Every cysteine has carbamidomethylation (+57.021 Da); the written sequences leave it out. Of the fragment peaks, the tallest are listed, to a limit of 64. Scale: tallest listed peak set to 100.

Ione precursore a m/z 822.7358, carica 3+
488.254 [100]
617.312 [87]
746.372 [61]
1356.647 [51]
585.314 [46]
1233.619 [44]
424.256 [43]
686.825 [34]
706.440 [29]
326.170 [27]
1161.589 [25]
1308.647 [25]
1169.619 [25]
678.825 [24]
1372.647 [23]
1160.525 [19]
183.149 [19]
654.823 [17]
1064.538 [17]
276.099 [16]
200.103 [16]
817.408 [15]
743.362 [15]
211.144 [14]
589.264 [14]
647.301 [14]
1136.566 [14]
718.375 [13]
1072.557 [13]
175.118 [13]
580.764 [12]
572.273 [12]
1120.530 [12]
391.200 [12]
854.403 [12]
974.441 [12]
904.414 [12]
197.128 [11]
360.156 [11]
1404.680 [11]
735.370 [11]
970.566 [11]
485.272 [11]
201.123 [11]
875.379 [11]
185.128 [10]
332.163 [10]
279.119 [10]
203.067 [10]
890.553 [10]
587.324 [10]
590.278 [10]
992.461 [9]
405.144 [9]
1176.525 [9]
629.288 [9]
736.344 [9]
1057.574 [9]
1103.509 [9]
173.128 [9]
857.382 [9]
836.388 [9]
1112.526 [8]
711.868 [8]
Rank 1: SDTPIDYTVQIPPSTTYVPPM[Oxidation]K - fairly high, 90%
Calculated monoisotopic mass: 2465.2036 Da; Error: -7.3 ppm; Share of listed intensity explained: 40%; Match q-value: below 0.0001; Observed mass: 2465.186 Da; Order not fixed by the main ion series: S1-D2, T3-D6, Y7-V9, P13-Y17, P20-K22
Marked peaks:
488.254 [100] [y4]
617.312 [87] [y11^2]
746.372 [61] [n/a]
1356.647 [51] [n/a]
585.314 [46] [y11-CH4SO^2]
1233.619 [44] [b11]
424.256 [43] [y4-CH4SO]
686.825 [34] [n/a]
706.440 [29] [n/a]
326.170 [27] [internal-PID]
1161.589 [25] [n/a]
1308.647 [25] [n/a]
1169.619 [25] [y11-CH4SO]
678.825 [24] [n/a]
1372.647 [23] [n/a]
1160.525 [19] [n/a]
183.149 [19] [n/a]
654.823 [17] [n/a]
1064.538 [17] [n/a]
276.099 [16] [n/a]
200.103 [16] [n/a]
817.408 [15] [n/a]
743.362 [15] [n/a]
211.144 [14] [n/a]
589.264 [14] [n/a]
647.301 [14] [internal-PPSTTY]
1136.566 [14] [y10]
718.375 [13] [n/a]
1072.557 [13] [n/a]
175.118 [13] [n/a]
580.764 [12] [n/a]
572.273 [12] [n/a]
1120.530 [12] [b10]
391.200 [12] [y3]
854.403 [12] [n/a]
974.441 [12] [b9-H2O]
904.414 [12] [n/a]
197.128 [11] [n/a]
360.156 [11] [n/a]
1404.680 [11] [n/a]
735.370 [11] [n/a]
970.566 [11] [n/a]
485.272 [11] [n/a]
201.123 [11] [n/a]
875.379 [11] [b8-H2O]
185.128 [10] [n/a]
332.163 [10] [n/a]
279.119 [10] [n/a]
203.067 [10] [b2]
890.553 [10] [n/a]
587.324 [10] [y5]
590.278 [10] [n/a]
992.461 [9] [b9]
405.144 [9] [n/a]
1176.525 [9] [n/a]
629.288 [9] [b6]
736.344 [9] [n/a]
1057.574 [9] [n/a]
1103.509 [9] [b10-NH3]
173.128 [9] [n/a]
857.382 [9] [n/a]
836.388 [9] [n/a]
1112.526 [8] [n/a]
711.868 [8] [n/a]

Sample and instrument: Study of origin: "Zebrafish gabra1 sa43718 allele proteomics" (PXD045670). Sampled organism(s): Danio rerio. The sample: material: whole brain homogenate. The sample was digested using trypsin. Instrument for these spectra: Q Exactive.